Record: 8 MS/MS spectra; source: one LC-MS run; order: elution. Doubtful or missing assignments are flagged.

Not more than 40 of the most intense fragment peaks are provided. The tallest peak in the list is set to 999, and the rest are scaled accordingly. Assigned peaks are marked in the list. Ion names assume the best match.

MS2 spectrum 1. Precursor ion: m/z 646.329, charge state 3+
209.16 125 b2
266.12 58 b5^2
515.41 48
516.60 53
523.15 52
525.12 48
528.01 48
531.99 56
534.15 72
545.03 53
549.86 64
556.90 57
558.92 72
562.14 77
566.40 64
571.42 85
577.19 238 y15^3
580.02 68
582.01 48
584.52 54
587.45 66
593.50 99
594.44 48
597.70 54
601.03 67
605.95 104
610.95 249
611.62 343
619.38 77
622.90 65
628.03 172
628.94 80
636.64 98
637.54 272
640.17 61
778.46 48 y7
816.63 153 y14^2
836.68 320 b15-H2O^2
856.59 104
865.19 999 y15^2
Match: AHPPKAEKD(+57.02)QSESINTK
Estimated confidence: 15%
Other candidates: AHPPKAE(+57.02)KDQSESINTK, probability 10%; AHPPK(+57.02)AEKDQSESINTK, probability 5%

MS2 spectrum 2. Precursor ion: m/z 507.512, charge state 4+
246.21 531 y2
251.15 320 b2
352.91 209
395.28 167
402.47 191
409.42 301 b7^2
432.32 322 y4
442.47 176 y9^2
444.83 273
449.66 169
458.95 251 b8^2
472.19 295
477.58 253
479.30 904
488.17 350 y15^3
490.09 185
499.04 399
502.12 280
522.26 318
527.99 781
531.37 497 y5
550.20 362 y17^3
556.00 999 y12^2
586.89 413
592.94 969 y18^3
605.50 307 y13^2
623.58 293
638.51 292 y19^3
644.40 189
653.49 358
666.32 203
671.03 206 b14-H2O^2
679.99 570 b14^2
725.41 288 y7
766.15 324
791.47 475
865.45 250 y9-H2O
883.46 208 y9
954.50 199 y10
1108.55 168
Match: LHKADDHVGVASAGHVADAR picked at isotope +1
Estimated confidence: 70%
Other candidates: IHKADDHVGVASAGHVADAR picked at isotope +1, probability 30%

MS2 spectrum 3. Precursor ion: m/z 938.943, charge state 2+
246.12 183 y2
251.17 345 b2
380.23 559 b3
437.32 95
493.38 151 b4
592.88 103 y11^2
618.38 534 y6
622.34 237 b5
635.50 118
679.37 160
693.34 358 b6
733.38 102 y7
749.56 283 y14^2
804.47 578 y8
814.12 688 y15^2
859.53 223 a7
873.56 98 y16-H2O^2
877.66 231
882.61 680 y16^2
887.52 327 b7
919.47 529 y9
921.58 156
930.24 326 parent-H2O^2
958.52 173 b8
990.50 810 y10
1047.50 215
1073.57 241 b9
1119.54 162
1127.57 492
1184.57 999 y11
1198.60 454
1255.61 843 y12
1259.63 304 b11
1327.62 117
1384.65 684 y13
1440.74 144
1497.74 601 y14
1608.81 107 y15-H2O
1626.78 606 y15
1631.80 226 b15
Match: LHELEAH(+57.02)ADADTAAEAR
Estimated confidence: 75%

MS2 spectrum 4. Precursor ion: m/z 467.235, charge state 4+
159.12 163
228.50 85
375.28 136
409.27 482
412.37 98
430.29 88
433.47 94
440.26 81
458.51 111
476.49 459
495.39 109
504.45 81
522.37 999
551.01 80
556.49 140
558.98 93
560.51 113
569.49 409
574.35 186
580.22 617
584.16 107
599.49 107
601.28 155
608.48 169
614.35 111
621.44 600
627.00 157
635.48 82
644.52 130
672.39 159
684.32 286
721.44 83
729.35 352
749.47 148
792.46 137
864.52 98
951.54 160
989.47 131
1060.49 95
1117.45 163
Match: no confident match

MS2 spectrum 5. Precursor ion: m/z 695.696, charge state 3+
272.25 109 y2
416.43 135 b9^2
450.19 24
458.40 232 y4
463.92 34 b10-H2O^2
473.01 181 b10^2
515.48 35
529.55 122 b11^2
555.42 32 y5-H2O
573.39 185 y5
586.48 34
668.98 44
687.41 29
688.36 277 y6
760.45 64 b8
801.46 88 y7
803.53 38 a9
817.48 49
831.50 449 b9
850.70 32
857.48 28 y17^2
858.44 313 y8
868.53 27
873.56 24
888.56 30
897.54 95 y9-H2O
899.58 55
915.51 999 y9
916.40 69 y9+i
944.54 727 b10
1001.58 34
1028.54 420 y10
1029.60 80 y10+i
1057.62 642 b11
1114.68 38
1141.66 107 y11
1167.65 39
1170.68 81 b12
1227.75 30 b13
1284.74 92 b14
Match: GGTRPYGAALLIGGIDN(+0.98)GEPR
Estimated confidence: 95%
Theoretical neutral mass: 2084.0651 Da; Bonds covered: 12 of 20

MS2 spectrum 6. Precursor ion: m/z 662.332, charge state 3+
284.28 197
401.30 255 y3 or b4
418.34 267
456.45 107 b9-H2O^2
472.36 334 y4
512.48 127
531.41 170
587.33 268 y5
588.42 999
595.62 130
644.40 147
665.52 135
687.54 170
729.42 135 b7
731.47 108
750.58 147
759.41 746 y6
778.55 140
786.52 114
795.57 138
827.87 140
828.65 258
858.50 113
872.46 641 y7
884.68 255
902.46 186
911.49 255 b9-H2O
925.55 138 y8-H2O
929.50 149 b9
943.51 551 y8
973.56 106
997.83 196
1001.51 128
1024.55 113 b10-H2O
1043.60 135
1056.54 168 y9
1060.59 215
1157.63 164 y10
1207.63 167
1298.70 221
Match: ADTIQEAVTLALD(+57.02)DAPER
Estimated confidence: 40%
Other candidates: ADTIQEAVTLALDD(+57.02)APER, probability 30%

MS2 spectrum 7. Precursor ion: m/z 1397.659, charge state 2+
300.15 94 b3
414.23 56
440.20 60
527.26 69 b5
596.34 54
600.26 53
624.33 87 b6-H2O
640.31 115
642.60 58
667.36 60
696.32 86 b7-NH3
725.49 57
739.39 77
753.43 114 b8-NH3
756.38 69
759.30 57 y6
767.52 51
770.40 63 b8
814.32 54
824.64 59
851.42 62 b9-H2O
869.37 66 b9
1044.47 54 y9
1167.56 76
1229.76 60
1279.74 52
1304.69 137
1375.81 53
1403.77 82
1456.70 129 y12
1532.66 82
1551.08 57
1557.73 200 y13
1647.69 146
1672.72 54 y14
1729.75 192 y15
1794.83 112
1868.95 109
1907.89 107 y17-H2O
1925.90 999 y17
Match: IDALNDAGVPVGDTPEE(+57.02)VADHVEDFL
Estimated confidence: 15%
Other candidates: IDALNDAGVPVGDTPE(+57.02)EVADHVEDFL, probability 15%

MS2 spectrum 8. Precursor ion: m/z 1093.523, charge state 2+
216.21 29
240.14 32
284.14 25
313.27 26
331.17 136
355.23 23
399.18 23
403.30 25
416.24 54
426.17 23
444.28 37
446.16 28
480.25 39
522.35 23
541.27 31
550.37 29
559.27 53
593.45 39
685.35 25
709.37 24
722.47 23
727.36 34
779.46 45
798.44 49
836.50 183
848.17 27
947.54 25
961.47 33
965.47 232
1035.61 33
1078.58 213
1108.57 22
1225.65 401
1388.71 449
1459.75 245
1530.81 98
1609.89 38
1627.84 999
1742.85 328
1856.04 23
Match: no confident match

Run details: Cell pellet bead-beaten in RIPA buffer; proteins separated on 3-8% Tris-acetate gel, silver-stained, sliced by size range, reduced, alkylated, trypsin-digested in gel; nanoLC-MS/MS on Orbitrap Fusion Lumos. Digestion of the proteins employed trypsin. Acquired on Orbitrap Fusion Lumos. Fragments were measured at unit resolution, so match them within 0.5 m/z.